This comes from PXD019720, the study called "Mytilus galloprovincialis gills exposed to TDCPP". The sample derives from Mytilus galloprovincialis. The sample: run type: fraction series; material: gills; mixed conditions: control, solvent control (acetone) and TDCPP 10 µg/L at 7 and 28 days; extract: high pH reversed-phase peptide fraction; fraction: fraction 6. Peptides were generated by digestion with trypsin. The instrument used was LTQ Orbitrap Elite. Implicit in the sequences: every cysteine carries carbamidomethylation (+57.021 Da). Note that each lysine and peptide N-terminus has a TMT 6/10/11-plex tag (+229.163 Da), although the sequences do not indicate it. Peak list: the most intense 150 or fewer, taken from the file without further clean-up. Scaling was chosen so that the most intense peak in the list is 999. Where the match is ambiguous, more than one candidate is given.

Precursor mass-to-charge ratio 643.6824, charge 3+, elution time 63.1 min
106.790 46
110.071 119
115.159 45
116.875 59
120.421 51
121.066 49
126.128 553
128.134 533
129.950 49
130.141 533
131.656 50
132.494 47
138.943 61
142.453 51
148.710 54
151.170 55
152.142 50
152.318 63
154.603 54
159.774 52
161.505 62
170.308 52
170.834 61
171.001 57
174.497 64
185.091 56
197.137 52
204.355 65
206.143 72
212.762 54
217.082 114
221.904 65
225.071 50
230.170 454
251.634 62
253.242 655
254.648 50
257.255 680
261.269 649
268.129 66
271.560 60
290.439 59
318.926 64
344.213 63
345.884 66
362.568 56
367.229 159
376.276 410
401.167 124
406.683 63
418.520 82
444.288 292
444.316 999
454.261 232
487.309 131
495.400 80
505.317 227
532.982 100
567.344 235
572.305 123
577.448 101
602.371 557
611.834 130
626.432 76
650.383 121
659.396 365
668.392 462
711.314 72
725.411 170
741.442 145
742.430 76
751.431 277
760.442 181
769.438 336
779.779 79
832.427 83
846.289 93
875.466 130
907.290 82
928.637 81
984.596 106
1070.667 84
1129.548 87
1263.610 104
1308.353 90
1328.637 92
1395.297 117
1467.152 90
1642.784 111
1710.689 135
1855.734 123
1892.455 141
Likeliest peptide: HSLTTPSTDTGPEK
Estimated probability: 99%
Chemical formula: C77[13C]8H139N19[15N]2O29 | Monoisotopic mass: 1928.0257 Da | Mass error: -0.2 ppm | Share of listed intensity explained: 44% | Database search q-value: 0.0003 | Protein: Uncharacterized protein (MGAL_10B032120, A0A8B6CYA5) | Position in protein: 719-732 | Neutral mass: 1928.025 Da | Stretches of unproven order: P6-T8
Explained peaks: 110.07: H immonium, 126.13: reporter, 128.13: reporter, 130.14: reporter, 230.17: cleaved tag, 367.23: b1, 376.28: y1, 401.17: int PSTD, 454.26: b2, 487.31: y2-H2O, 505.32: y2, 567.34: b3, 602.37: y3, 650.38: b4-H2O, 659.40: y4, 668.39: b4, 741.44: a5, 742.43: y5-H2O, 751.43: b5-H2O, 760.44: y5, 769.44: b5, 875.47: y6